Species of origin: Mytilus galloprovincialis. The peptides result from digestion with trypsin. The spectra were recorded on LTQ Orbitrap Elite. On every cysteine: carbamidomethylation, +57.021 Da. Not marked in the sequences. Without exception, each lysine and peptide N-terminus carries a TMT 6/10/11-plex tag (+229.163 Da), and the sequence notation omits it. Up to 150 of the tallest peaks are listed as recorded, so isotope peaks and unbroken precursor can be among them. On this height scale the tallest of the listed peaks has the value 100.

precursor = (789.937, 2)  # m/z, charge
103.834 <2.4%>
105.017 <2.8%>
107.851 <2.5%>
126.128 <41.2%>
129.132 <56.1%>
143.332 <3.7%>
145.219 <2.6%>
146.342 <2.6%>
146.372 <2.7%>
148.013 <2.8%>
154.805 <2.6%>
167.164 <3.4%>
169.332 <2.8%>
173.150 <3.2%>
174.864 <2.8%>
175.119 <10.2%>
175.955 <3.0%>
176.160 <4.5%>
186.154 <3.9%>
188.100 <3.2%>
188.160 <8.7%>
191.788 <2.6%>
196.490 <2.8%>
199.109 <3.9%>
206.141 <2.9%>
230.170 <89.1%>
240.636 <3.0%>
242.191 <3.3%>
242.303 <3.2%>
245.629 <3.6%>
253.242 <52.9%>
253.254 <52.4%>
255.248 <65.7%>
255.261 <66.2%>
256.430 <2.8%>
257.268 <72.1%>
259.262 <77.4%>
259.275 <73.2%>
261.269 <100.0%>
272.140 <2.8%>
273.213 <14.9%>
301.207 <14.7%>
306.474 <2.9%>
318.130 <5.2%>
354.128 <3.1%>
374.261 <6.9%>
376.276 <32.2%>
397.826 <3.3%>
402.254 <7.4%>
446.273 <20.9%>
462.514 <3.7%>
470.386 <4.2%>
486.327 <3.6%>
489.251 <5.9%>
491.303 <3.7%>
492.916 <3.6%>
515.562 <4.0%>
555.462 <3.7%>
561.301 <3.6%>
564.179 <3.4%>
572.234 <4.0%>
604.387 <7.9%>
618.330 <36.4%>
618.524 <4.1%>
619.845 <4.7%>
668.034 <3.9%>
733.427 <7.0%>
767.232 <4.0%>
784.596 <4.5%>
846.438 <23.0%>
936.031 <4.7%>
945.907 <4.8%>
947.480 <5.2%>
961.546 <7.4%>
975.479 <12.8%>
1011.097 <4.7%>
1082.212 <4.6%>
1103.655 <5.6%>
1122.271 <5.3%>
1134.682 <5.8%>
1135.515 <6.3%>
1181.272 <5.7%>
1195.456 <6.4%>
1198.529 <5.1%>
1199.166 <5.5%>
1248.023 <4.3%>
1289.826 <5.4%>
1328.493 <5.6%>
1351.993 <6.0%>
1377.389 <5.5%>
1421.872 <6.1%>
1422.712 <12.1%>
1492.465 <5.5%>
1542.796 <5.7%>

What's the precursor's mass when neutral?
Computed: 1577.859 Da. Method: (m/z − 1.00728) × 2.

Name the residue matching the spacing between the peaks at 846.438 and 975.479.
Subtraction gives 129.041, which matches the residue mass of glutamate (E) (129.043).

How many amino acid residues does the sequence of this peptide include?
It has 10 residues.

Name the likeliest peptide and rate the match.
ATTDLDELDK
Estimated confidence: very high, 99%

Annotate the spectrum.
tag reporter at 126.128 | tag reporter at 129.132 | intact tag at 230.170 | a1 at 273.213 | b1 at 301.207 | a2 at 374.261 | y1 at 376.276 | b2 at 402.254 | y2 at 491.303 | y3 at 604.387 | b4 at 618.330 | y4 at 733.427 | b6 at 846.438 | y6 at 961.546 | b7 at 975.479

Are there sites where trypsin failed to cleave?
None present.

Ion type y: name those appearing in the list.
y1, y2, y3, y4 and y6.

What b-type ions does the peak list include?
b1, b2, b4, b6 and b7.